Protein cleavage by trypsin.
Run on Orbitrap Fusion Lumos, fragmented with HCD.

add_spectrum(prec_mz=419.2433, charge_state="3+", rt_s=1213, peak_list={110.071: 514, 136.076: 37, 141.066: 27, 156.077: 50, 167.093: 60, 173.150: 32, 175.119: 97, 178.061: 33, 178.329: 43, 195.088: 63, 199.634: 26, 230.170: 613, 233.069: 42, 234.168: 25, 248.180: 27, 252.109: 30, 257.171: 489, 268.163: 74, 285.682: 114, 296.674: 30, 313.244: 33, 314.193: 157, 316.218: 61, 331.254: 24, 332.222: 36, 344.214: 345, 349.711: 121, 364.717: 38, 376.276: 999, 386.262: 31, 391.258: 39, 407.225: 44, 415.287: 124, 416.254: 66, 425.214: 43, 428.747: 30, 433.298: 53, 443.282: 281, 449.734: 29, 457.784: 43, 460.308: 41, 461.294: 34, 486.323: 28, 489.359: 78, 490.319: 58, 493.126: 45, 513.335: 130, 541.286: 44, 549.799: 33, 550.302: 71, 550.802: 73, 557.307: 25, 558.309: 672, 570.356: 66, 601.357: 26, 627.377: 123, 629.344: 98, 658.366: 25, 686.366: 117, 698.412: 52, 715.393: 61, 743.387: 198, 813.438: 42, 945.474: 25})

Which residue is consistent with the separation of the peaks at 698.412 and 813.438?
A difference of 115.026 is observed; it matches asparagine (N) with deamidation, residue mass 115.027.

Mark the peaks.
376.276 is y(1); 513.335 is y(2); 257.171 is y(2)++; 570.356 is y(3); 285.682 is y(3)++; 627.377 is y(4); 314.193 is y(4)++; 698.412 is y(5); 349.711 is y(5)++; 813.438 is y(6); 407.225 is y(6)++; 344.214 is b(1); 443.282 is b(2); 558.309 is b(3); 629.344 is b(4); 686.366 is b(5); 743.387 is b(6); 541.286 is b(3)-NH3; 316.218 is a(1); 415.287 is a(2); 715.393 is a(6); 167.093 is int(GH-CO); 195.088 is int(GH); 252.109 is int(GGH); 110.071 is immonium H; 230.170 is tag ion

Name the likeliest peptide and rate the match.
(+229.16)-NVN(+0.98)AGGHK(+229.16) (confidence 0.99)